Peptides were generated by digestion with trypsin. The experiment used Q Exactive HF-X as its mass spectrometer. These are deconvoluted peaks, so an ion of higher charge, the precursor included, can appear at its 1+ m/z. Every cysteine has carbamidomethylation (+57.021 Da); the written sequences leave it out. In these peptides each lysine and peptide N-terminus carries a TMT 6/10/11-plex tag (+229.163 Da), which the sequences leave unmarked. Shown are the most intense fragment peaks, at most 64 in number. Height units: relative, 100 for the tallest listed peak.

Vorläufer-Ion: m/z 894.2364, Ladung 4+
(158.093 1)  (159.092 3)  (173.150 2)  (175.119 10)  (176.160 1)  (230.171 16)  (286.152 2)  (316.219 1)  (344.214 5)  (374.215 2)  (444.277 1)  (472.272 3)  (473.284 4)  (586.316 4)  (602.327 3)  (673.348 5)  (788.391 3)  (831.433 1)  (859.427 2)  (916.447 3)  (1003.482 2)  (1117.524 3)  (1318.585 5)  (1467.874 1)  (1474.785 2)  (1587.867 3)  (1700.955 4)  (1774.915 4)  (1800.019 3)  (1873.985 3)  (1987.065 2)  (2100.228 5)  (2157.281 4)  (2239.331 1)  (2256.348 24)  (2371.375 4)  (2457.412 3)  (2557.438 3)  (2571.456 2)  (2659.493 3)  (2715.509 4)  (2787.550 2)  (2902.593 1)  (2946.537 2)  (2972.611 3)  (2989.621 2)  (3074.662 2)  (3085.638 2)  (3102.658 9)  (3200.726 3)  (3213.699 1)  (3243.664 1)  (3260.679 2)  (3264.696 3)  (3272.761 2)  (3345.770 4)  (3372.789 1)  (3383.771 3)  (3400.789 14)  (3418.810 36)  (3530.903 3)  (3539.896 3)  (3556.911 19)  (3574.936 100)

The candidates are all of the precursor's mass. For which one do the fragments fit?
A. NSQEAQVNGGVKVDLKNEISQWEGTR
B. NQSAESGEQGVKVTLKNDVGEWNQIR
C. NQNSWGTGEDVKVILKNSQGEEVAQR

Answer: C
The number of matched b and y ions is 3 for A, 8 for B and 31 for C.

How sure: secure, 99%
Peak annotations: {"y1-17": 158.093, "imm(W)": 159.092, "y1": 175.119, "intact tag": 230.171, "y2-17": 286.152, "a1": 316.219, "b1": 344.214, "y3": 374.215, "a2": 444.277, "b2": 472.272, "y4": 473.284, "b3": 586.316, "y5": 602.327, "b4": 673.348, "y7": 788.391, "a5": 831.433, "b5": 859.427, "b6": 916.447, "y9": 1003.482, "y10": 1117.524, "b10": 1318.585, "y11": 1474.785, "y12": 1587.867, "y13": 1700.955, "b12": 1774.915, "y14": 1800.019, "b13": 1873.985, "b14": 1987.065, "y15": 2157.281, "y16-17": 2239.331, "y16": 2256.348, "y17": 2371.375, "b16": 2457.412, "y19": 2557.438, "b17": 2571.456, "y21": 2715.509, "b21": 2972.611, "y24-17": 3085.638, "y24": 3102.658, "b23": 3200.726, "y25-17": 3213.699}